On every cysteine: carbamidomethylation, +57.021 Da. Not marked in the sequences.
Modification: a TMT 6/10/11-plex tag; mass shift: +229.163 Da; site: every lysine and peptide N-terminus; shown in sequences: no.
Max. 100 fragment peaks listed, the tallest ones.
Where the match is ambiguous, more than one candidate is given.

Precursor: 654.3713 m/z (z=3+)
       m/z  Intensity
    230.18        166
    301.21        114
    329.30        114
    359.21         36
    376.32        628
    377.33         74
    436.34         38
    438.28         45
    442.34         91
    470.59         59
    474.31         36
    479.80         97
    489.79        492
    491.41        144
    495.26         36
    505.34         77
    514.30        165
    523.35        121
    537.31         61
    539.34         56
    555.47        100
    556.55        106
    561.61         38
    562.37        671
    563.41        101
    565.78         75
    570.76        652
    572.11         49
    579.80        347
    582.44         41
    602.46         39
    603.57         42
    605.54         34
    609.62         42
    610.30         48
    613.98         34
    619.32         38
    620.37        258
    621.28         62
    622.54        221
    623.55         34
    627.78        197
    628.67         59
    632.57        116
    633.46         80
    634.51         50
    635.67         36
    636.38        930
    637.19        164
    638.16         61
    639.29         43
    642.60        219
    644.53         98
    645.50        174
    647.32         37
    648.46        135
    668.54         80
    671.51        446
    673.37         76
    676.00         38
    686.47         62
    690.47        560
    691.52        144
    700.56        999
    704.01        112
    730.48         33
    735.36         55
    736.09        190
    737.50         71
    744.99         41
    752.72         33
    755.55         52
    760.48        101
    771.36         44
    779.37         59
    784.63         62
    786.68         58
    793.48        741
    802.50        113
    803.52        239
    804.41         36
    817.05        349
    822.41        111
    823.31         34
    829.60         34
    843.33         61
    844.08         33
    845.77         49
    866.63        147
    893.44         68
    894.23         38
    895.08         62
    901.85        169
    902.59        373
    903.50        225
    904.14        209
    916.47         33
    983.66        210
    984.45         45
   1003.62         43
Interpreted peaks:
- 301.21: b1
- 376.32: y1
- 377.33: y1 isotope
- 436.34: b6++
- 479.80: b7++
- 514.30: b8-H2O++
- 523.35: b8++
- 562.37: y2
- 563.41: y2 isotope
- 579.80: b9++
- 622.54: y9-H2O++
- 636.38: b10++
- 648.46: parent-H2O+++
- 673.37: y3-NH3
- 690.47: y3
- 691.52: y3 isotope
- 700.56: b11++
- 704.01: y10-H2O++
- 793.48: b12++
- 803.52: y4
- 804.41: y4 isotope
- 1003.62: y6
Ranked matches:
1. AVHYNGSSLLQWK [almost certain]
Modifications: only the fixed ones | Chemical formula: C85[13C]8H143N21[15N]2O23 | Bond coverage: 8 of 12 | Protein match: Probable E3 ubiquitin-protein ligase HECTD4 (HECTD4, Q9Y4D8) | Organism: Homo sapiens | Measured neutral mass: 1960.092 Da

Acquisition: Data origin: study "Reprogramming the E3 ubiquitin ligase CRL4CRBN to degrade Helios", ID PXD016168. The sample comes from Homo sapiens. Sample conditions: run type: fraction series; strain: Jurkat; material: cells; health: T-cell acute lymphoblastic leukemia cell line; time: 4 hours; tmt channels: vehicle (DMSO) x3, ALV1 1 µM, ALV2 1 µM; fraction: 9. Proteolytic enzyme: trypsin. Instrument: Orbitrap Fusion Lumos (fragmentation by CID). The fragment scans are low resolution (about ±0.5 m/z).